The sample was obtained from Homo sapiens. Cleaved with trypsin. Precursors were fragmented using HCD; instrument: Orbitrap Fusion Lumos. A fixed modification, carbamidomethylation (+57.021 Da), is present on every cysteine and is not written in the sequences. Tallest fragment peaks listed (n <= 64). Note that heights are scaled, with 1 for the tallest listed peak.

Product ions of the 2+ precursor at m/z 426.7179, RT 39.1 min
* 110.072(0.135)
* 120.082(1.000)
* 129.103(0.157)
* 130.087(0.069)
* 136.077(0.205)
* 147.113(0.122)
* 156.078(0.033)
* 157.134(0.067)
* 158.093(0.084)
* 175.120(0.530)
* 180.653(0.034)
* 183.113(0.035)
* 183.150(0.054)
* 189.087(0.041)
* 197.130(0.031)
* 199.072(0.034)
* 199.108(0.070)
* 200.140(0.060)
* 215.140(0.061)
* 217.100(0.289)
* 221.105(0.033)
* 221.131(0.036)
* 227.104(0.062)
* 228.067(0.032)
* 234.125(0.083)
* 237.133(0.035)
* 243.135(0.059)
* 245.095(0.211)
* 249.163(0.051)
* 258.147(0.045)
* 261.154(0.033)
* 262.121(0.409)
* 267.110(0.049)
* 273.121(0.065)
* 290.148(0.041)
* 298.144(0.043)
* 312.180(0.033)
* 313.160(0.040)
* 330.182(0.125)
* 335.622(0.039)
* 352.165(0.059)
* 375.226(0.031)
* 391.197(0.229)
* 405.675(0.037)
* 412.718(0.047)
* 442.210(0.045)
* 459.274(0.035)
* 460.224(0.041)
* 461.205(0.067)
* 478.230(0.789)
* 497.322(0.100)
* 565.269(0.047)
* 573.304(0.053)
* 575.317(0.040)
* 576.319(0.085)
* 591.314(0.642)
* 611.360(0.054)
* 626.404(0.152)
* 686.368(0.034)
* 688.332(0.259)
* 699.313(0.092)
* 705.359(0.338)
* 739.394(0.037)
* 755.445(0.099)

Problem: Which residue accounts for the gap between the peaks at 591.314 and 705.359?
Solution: Peak-to-peak difference 114.045; matches asparagine (N), residue mass 114.043.

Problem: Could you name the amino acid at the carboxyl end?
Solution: Arginine, R.

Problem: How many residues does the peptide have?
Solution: 7 residues in total.

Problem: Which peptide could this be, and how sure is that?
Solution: FNISTDR [99%]

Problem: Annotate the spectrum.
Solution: 120.082 -> imm. F; 158.093 -> y1-NH3; 175.120 -> y1; 189.087 -> int ST; 234.125 -> a2; 245.095 -> b2-NH3; 262.121 -> b2; 273.121 -> y2-NH3; 290.148 -> y2; 391.197 -> y3; 461.205 -> y4-NH3; 478.230 -> y4; 573.304 -> y5-H2O; 591.314 -> y5; 688.332 -> y6-NH3; 705.359 -> y6

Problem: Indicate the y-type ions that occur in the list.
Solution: y1, y2, y3, y4, y5 and y6.